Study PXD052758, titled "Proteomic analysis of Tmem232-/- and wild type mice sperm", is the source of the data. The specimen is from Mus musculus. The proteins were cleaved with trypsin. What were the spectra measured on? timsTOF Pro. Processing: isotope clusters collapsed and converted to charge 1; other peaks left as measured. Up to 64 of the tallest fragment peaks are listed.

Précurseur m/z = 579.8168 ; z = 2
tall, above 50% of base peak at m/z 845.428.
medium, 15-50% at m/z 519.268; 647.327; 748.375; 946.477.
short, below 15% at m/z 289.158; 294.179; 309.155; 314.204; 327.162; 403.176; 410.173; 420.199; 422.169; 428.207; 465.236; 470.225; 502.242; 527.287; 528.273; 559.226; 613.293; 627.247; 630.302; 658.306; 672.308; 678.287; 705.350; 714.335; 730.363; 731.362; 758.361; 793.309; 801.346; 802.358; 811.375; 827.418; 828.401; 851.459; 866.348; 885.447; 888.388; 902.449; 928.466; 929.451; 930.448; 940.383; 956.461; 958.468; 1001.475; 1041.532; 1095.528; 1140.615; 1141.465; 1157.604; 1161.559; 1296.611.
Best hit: VLTPTQVMNR
Match probability: 99%
Chemical formula: C49H87N15O15S | Calculated mass: 1157.6227 Da | Error: -3.1 ppm | Share of listed intensity explained: 74% | Species: Mus musculus | Neutral mass: 1157.619 Da
Ion assignments:
| m/z | ion |
|---|---|
| 289.158 | y(2) |
| 420.199 | y(3) |
| 519.268 | y(4) |
| 647.327 | y(5) |
| 748.375 | y(6) |
| 845.428 | y(7) |
| 946.477 | y(8) |
| 314.204 | b(3) |
| 403.176 | y(3)-17 |
| 502.242 | y(4)-17 |
| 630.302 | y(5)-17 |
| 730.363 | y(6)-18 |
| 827.418 | y(7)-18 |
| 828.401 | y(7)-17 |
| 928.466 | y(8)-18 |
| 929.451 | y(8)-17 |
| 465.236 | y(8)-17^2 |
| 1041.532 | y(9)-18 |
| 309.155 | internal PTQ-18 |
| 327.162 | internal PTQ |
| 930.448 | y(8)-17+i |